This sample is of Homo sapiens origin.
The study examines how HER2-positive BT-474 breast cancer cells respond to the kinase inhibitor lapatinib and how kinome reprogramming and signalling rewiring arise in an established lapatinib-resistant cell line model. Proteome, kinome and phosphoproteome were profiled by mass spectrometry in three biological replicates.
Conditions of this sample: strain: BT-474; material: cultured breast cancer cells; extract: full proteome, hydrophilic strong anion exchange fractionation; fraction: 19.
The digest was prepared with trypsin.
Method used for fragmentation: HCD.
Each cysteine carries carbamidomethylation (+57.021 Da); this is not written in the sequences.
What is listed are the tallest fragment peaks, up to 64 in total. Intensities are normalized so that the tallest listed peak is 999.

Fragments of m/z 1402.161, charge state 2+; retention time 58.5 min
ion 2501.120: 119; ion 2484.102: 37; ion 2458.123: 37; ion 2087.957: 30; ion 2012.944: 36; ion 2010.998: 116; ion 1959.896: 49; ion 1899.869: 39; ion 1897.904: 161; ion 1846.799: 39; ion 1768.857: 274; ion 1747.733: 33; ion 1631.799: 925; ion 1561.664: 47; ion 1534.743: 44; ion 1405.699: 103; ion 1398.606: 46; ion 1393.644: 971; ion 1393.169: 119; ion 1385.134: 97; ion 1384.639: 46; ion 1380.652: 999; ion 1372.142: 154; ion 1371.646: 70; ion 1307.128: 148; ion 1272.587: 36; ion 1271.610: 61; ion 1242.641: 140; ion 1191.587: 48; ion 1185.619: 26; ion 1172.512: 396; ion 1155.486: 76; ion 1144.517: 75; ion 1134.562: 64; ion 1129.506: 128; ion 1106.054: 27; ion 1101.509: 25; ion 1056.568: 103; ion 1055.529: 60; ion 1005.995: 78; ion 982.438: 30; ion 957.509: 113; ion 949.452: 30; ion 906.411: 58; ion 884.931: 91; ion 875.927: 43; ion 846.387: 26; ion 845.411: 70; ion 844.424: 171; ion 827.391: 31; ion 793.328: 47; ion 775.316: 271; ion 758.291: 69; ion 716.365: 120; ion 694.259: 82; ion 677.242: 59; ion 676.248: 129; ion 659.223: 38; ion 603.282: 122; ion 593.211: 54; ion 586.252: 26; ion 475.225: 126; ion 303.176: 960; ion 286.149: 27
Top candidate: [Carbamyl]-FACNGTVIEHPEYGEVIQLQGDQR
Confidence in the match: 99%
Not ruled out: none found
Theoretical neutral mass: 2802.3031 Da | Matched intensity: 77% | Cleavages seen: 21 of 23 | Measured neutral mass: 2802.307 Da | Order taken from the database: G21-D22, Q23-R24
Identified fragments:
1393.644 → precursor-NH3^2
303.176 → y2
1631.799 → y14
1172.512 → b10
1768.857 → y15
775.316 → b7-H2O
844.424 → y7
1897.904 → y16
1307.128 → y23^2
1242.641 → y11
676.248 → b6-H2O
475.225 → y4
603.282 → y5
716.365 → y6
2501.120 → b22
2010.998 → y17
957.509 → y8
1405.699 → y12
1056.568 → y9
884.931 → y15^2
694.259 → b6
1005.995 → y17^2
1155.486 → b10-NH3
1144.517 → a10
1134.562 → y20^2
1271.610 → y22^2
1055.529 → y18^2
906.411 → b8
593.211 → b5
1959.896 → b17
1191.587 → y21^2
793.328 → b7
1561.664 → b13
1398.606 → b12
1534.743 → y13
875.927 → y15-H2O^2
1846.799 → b16
2484.102 → b22-NH3
1747.733 → b15
827.391 → y7-NH3
949.452 → y16^2
2087.957 → b18
1106.054 → y19^2
286.149 → y2-NH3
1185.619 → y10
586.252 → y5-NH3